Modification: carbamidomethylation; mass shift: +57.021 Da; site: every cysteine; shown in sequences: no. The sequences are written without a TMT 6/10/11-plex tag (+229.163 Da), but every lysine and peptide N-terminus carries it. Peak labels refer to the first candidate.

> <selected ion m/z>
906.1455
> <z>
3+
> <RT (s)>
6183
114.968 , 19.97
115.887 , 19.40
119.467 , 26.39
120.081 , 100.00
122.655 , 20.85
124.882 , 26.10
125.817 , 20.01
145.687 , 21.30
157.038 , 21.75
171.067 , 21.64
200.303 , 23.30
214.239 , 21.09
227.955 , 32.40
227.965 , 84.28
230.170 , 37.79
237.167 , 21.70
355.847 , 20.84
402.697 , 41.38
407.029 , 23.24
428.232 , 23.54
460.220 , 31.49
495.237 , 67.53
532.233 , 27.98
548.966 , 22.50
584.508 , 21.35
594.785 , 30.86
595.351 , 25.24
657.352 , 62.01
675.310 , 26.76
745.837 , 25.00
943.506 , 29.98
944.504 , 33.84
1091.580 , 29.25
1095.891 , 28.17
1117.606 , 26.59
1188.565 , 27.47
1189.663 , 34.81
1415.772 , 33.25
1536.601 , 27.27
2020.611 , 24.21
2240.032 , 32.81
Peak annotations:
1117.606	y9
1415.772	y12 +NLA
657.352	b5
1188.565	b10
120.081	immonium F
230.170	tag ion
Putative peptide: QGGGQM[+15.9949]NAQAINLANNLLNNLFR - 60%
Neutral mass: 2715.415 Da

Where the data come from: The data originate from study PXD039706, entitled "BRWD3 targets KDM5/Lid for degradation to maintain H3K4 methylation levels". The sample derives from Drosophila melanogaster. Conditions of this sample: material: embryos; time: 18-24 h after egg laying; extract: anti-HA immunoprecipitation; mixed conditions: BRWD3-HA IP and Oregon-R control IP, 3 replicates each. Protease: trypsin. Recorded with HCD fragmentation (instrument: Orbitrap Fusion).